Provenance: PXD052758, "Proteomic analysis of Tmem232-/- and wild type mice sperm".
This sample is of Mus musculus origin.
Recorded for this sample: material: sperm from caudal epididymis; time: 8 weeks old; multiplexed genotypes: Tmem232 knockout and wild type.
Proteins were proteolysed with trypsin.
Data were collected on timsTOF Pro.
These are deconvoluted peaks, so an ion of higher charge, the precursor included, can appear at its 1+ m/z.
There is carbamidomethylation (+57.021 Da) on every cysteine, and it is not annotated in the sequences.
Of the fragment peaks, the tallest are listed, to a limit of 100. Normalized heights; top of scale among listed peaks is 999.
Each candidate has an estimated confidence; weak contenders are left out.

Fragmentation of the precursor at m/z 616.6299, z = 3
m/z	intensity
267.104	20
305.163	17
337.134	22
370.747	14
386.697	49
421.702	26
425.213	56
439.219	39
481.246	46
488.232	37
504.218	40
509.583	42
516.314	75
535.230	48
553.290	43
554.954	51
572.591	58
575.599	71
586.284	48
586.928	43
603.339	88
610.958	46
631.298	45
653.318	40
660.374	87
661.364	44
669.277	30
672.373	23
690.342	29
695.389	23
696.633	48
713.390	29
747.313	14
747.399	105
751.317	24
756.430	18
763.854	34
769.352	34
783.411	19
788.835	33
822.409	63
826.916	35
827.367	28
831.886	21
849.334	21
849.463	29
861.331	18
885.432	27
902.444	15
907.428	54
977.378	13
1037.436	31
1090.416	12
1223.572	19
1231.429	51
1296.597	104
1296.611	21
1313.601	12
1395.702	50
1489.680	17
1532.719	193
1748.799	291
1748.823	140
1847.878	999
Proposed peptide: VSEHVTKCCSGSLVER, probability 99%
PTMs: only the fixed ones; Elemental formula: C74H126N24O27S2; Precursor mass error: +0.7 ppm; Intensity explained: 54%; Cleavages seen: 9 of 15; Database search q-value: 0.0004; Protein: Albumin (Alb, P07724); Termini: one end was not made by the enzyme
Ions assigned: y4 = 516.314, y5 = 603.339, y6 = 660.374, y7 = 747.399, y8 = 907.428, y11 = 1296.597, y13 = 1532.719, y15 = 1748.799, b6 = 653.318, b14-H2O 2+ = 763.854, p-NH3 3+ = 610.958, p = 1847.878